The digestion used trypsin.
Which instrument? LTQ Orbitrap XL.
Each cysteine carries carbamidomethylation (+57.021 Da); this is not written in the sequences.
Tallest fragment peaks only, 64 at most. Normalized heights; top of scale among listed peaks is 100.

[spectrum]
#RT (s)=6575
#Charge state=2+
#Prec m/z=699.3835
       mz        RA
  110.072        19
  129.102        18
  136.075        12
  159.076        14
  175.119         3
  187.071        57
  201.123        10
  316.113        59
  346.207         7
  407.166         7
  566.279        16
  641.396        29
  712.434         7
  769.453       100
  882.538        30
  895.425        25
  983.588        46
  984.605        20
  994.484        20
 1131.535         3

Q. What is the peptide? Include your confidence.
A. GEEVTIGAPVVAGAK
Confidence: 0.99

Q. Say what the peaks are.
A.
346.21,y4
641.40,y7 +PVV
712.43,y8 +A
769.45,y9 +G
882.54,y10 +I
983.59,y11 +T
187.07,b2 +GE
316.11,b3 +E
129.10,y1-H2O
201.12,y2-NH3
159.08,a2

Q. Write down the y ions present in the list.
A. y4, y7, y8, y9, y10 and y11.

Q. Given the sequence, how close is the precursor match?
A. We calculate m/z 699.3854, so the error is -2.7 ppm.

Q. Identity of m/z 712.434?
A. That peak, m/z 712.434, is y8: the last 8 residues (APVVAGAK), charge 1+.

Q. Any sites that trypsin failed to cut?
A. The peptide contains none.